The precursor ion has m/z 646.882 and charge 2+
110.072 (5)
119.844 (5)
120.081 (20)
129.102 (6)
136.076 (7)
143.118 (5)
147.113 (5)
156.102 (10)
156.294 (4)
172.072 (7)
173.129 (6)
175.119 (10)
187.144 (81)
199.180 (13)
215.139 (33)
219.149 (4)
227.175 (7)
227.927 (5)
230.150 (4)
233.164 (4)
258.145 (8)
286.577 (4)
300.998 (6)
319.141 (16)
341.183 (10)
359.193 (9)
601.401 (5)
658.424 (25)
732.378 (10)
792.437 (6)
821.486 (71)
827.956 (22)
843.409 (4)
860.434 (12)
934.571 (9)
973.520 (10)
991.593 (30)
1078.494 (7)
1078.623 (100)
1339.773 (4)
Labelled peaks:
m/z 175.119: y1 +R
m/z 601.401: y4 +K[Lactyl]IL
m/z 658.424: y5 +G
m/z 821.486: y6 +Y
m/z 934.571: y7 +I
m/z 991.593: y8 +G
m/z 1078.623: y9 +S
m/z 215.139: b2 +TL
m/z 359.193: b4 +SG
m/z 341.183: b4-H2O
m/z 187.144: a2
m/z 199.180: int. IL-CO
m/z 227.175: int. IL
m/z 230.150: int. GK[Lactyl]-CO
m/z 258.145: int. GK[Lactyl]
m/z 136.076: imm. Y
Possible sequences:
1) TLSGIYGK[Lactyl]ILR 90%
Modifications: lactylation on K8
Elemental formula: C59H101N15O17
Calculated mass: 1291.7500 Da
Matched intensity: 69%
Backbone bonds with an ion: 7 of 10
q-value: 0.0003
Observed mass: 1291.749 Da
Residues whose order the peaks leave open: T1-L2, K8-L10

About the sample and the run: The sample was obtained from Frankliniella sp. BIOUG14947-G11. Whole thrips ground in liquid nitrogen, urea lysis, TCA precipitation, trypsin digestion, anti-L-lactyllysine antibody immunoaffinity enrichment; nanoLC reversed-phase C18, 60 min gradient, Orbitrap data-dependent MS/MS (HCD). Sample conditions: material: whole insect; extract: anti-lactyllysine immunoaffinity enrichment. The peptides result from digestion with trypsin. Which instrument and fragmentation? Q Exactive HF and HCD.